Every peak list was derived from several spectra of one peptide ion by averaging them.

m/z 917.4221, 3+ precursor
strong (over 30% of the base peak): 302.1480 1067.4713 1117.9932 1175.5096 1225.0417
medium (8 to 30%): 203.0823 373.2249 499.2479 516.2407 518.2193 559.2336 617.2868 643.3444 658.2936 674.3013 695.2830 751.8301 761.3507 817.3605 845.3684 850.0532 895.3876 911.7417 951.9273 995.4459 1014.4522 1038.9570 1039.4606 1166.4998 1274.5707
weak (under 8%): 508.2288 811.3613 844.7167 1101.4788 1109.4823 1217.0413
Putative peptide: AMVVDTGSSLTWLQC(cam)SPC(cam)VVSC(cam)HR [firm]
Modified residues: carbamidomethylation on C15, carbamidomethylation on C18 and carbamidomethylation on C22
Formula: C114H184N34O37S4
Calculated monoisotopic mass: 2749.2444 Da
What each peak is:
- 203.08: b_2
- 302.15: b_3
- 516.24: b_5
- 559.23: y_4
- 617.29: b_6
- 658.29: y_5
- 674.30: b_7
- 695.28: y_11++
- 751.83: y_12++
- 850.05: y_22+++
- 895.39: y_14++
- 911.74: prec-NH3+++
- 951.93: y_15++
- 995.45: y_16++
- 1014.45: y_8
- 1038.96: y_17++
- 1039.46: y_17++ isotope
- 1067.47: y_18++
- 1101.48: y_9
- 1109.48: y_19-NH3++
- 1117.99: y_19++
- 1166.50: y_20-H2O++
- 1175.51: y_20++
- 1225.04: y_21++
- 1274.57: y_22++

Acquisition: The biological source of the sample is Zea mays. Which fragmentation method? CID.